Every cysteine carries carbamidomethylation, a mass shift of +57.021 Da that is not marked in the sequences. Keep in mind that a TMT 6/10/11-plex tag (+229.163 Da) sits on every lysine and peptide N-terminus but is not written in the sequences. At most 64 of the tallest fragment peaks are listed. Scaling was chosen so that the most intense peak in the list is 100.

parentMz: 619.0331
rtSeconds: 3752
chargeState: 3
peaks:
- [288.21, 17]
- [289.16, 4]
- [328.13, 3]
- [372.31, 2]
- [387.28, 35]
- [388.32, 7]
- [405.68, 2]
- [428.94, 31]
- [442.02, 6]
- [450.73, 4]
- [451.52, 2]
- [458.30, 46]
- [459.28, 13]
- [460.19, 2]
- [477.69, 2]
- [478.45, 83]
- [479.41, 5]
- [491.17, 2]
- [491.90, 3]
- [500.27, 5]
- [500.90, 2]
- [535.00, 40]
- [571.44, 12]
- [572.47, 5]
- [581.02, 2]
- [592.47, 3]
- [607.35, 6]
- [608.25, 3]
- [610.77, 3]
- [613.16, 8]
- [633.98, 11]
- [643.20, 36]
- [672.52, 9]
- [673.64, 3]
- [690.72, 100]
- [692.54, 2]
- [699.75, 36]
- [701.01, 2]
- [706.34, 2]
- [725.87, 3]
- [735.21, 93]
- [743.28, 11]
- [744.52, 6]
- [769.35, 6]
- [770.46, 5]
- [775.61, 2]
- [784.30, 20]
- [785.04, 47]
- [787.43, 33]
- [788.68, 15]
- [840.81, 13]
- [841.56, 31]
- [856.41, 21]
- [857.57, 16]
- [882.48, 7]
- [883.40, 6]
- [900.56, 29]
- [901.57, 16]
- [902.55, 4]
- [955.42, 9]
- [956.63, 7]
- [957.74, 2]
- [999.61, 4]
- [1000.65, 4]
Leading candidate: QNVDGLVLDTLAVIR - 0.99
Intensity explained: 64%
Protein match: RING finger and SPRY domain-containing protein 1 (RSPRY1, Q96DX4)
Location: 98-112
Precursor neutral mass: 1854.077 Da
Order not shown by the fragments: Q1-N2, V3-G5
Peak annotations: 288.21: y2, 387.28: y3, 458.30: y4, 571.44: y5, 672.52: y6, 787.43: y7, 900.56: y8, 450.73: y8++, 999.61: y9, 500.27: y9++, 692.54: y13++, 743.28: b5, 856.41: b6, 955.42: b7, 478.45: b7++, 535.00: b8++, 592.47: b9++, 699.75: b11++, 735.21: b12++, 784.30: b13++, 840.81: b14++, 725.87: b12-H2O++, 633.98: b10-H2O++ or y12-H2O++, 643.20: y12++ or b10++, 388.32: y3 M+1, 459.28: y4 M+1, 572.47: y5 M+1, 673.64: y6 M+1, 901.57: y8 M+1

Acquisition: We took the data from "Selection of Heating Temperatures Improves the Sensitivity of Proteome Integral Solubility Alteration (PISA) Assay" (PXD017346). The sample was sourced from Homo sapiens. Conditions of this sample: material: cell line lysate. The protease here was trypsin. For these measurements the instrument was Orbitrap Fusion and fragmentation was done by CID. Fragment tolerance: 0.5 m/z.